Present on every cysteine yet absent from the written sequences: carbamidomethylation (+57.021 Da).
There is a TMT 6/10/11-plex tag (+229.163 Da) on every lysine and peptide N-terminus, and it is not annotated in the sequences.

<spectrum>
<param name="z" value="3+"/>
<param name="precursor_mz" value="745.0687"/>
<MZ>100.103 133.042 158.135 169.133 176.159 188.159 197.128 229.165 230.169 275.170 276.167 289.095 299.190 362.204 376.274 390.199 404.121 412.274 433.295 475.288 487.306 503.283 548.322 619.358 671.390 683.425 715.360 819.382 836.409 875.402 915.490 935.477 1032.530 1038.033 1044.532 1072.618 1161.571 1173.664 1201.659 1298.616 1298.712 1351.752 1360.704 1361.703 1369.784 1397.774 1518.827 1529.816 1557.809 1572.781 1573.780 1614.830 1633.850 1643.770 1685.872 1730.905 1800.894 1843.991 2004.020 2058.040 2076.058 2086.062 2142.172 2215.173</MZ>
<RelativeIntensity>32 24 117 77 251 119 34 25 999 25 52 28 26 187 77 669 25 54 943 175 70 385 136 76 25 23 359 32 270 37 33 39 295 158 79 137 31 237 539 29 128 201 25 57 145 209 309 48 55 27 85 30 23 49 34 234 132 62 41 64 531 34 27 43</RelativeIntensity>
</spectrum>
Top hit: CLPDKEPVCGADGK (prob. 99%)
Explained intensity: 76%
Bond coverage: 13 of 13
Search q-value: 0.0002
From protein: Kazal-like domain-containing protein (NEMVEDRAFT_v1g652, A7S7C8)
Location: 101-114
Organism: Nematostella vectensis
Neutral mass: 2232.184 Da
Assignments:
376.274,y1
433.295,y2
548.322,y3
619.358,y4
836.409,y6
935.477,y7
1032.530,y8
1161.571,y9
1518.827,y10
1633.850,y11
1730.905,y12
1843.991,y13
390.199,b1
503.283,b2
715.360,b4
1072.618,b5
1201.659,b6
1298.712,b7
1397.774,b8
1557.809,b9
1614.830,b10
1685.872,b11
1800.894,b12
819.382,y6-NH3
362.204,a1
475.288,a2
1173.664,a6
1369.784,a8
1529.816,a9
169.133,int(PV-CO)
197.128,int(PV)
289.095,int(CGA)
404.121,int(CGAD)
487.306,int(KE)
683.425,int(LPDK)
133.042,immonium C(cam)
230.169,cleaved tag

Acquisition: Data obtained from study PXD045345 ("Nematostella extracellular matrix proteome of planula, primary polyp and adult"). Sample: Nematostella vectensis. The peptides come from proteins digested with trypsin. Recorded on Q Exactive.